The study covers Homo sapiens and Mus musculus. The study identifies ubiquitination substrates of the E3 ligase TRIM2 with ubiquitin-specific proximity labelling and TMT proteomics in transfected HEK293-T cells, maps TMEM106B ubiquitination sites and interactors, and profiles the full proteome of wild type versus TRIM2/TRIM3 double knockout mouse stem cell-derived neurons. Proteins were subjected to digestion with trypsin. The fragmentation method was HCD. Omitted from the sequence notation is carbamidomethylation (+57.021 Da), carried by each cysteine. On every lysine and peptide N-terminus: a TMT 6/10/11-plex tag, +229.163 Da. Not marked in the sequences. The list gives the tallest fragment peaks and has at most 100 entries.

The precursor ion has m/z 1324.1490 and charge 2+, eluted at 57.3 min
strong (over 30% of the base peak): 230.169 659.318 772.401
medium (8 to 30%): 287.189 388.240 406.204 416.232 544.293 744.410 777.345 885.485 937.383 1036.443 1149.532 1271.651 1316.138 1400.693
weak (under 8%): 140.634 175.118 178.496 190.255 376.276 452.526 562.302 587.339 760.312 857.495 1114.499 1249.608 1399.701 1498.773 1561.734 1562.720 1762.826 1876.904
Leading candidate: GEQDLISNGQQVLVCNQEGSSR
Certainty: 99%
PTMs: only the fixed ones
Chemical formula: C104[13C]4H180N33[15N]O41S
Precursor error: -1.4 ppm
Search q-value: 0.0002
From protein: ATP-dependent (S)-NAD(P)H-hydrate dehydratase (Naxd, Q9CZ42)
Location: 243-264
Taxon: Mus musculus
Measured neutral mass: 2646.283 Da
Order not fixed by the main ion series: S7-N8, G9-Q10, N16-E18, G19-S21
Assigned peaks: y1 175.118 | intact tag 230.169 | b1 287.189 | a2 388.240 | y4 406.204 | b2 416.232 | b3 544.293 | b4 659.318 | a5 744.410 | y7-NH3 760.312 | b5 772.401 | y7 777.345 | a6 857.495 | b6 885.485 | y8 937.383 | y9 1036.443 | y10 1149.532 | b10 1271.651 | b11 1399.701 | b11 isotope 1400.693 | b12 1498.773 | y14 1561.734 | y16 1762.826